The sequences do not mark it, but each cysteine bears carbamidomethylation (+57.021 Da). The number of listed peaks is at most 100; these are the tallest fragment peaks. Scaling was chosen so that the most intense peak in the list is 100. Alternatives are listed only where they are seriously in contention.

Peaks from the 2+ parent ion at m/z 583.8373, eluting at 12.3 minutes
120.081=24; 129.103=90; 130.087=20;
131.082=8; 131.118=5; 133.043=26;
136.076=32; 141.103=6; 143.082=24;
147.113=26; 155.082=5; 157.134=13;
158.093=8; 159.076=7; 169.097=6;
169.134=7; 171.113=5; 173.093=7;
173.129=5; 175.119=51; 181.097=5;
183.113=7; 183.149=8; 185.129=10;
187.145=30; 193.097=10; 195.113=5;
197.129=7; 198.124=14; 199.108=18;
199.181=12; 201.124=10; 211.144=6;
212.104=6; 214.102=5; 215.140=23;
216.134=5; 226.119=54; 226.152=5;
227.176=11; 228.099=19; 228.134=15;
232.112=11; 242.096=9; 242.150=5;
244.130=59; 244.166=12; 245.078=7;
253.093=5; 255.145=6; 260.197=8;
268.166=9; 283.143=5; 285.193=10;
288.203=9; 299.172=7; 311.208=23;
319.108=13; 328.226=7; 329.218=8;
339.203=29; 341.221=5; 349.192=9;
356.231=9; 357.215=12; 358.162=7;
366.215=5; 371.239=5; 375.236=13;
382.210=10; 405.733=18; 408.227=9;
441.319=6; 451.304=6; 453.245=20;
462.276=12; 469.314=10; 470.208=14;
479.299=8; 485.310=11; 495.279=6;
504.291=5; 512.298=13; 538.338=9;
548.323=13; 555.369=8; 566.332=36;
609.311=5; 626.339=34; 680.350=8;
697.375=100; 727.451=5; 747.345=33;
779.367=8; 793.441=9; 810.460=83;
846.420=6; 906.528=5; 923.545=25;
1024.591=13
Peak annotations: 175.12 y1 +R, 288.20 y2 +L, 375.24 y3 +S, 512.30 y4 +H, 626.34 y5 +N, 697.38 y6 +A, 349.19 y6 2+, 810.46 y7 +L, 405.73 y7 2+, 923.55 y8 +L, 462.28 y8 2+, 1024.59 y9 +T, 548.32 y10 2+ +A, 143.08 b2 +AA, 244.13 b3 +T, 357.22 b4 +L, 158.09 y1-NH3, 609.31 y5-NH3, 680.35 y6-NH3, 793.44 y7-NH3, 504.29 y9-NH3 2+, 226.12 b3-H2O, 339.20 b4-H2O, 216.13 a3, 329.22 a4, 155.08 internal AT-H2O, 157.13 internal LA-CO, 173.09 internal AT, 173.13 internal SL-CO, 183.11 internal SL-H2O, 185.13 internal LA, 187.15 internal TL-CO, 197.13 internal TL-H2O, 199.18 internal LL-CO, 201.12 internal SL, 215.14 internal TL, 227.18 internal LL, 299.17 internal LAN, 328.23 internal TLL
Ranked matches:
* AATLLANHSLR (99%)
Formula: C50H87N17O15 | Calculated mass: 1165.6568 Da | Error: +2.8 ppm | Intensity explained: 51% | Backbone bonds with an ion: 10 of 10 | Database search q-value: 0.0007 | Protein match: Ribonuclease inhibitor (RNH1, P13489) | Organism: Homo sapiens | Neutral mass: 1165.660 Da | Order not shown by the fragments: none

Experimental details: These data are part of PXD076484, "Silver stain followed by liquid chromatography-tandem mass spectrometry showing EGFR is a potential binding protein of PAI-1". Organism of origin: Homo sapiens. Sample conditions: strain: Panc-1; material: pancreatic ductal adenocarcinoma cells; treatment: pull-down with bait Flag-PAI-1; extract: anti-Flag immunoprecipitate. enzyme=trypsin. Fragmentation: HCD; instrument: Q Exactive Plus.